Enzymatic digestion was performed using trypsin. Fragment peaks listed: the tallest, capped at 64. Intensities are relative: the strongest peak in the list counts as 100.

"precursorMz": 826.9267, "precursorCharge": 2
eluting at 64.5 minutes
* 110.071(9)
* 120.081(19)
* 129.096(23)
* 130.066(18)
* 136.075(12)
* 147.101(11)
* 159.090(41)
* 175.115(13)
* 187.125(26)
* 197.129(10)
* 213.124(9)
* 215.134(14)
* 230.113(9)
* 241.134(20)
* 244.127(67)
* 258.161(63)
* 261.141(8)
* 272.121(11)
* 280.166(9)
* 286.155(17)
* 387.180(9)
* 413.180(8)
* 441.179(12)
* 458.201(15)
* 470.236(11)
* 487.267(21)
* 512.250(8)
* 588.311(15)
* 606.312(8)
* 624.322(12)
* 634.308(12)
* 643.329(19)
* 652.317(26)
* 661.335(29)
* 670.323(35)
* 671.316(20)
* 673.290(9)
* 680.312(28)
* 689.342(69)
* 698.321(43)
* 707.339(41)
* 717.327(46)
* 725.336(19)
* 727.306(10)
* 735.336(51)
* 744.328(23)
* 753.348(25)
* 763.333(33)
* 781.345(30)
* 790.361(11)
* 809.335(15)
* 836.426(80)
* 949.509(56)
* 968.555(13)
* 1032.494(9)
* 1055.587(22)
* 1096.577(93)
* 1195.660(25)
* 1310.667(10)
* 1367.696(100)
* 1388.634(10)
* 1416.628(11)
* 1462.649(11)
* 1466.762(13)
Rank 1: WVGDVFIFTTPTNR
Chance of being right: 0.99
Modifications: none; Molecular formula: C78H113N19O21; Mass error: +1.8 ppm; Explained intensity: 35%; Bond coverage: 9 of 13; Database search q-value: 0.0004; Order taken from the database: F8-T9, P11-R14
Ions assigned:
120.081	immonium F
159.090	immonium W
258.161	a2
286.155	b2
458.201	b4
470.236	y4-17
487.267	y4
588.311	y5
836.426	y7
949.509	y8
1096.577	y9
1310.667	y11
1367.696	y12
1466.762	y13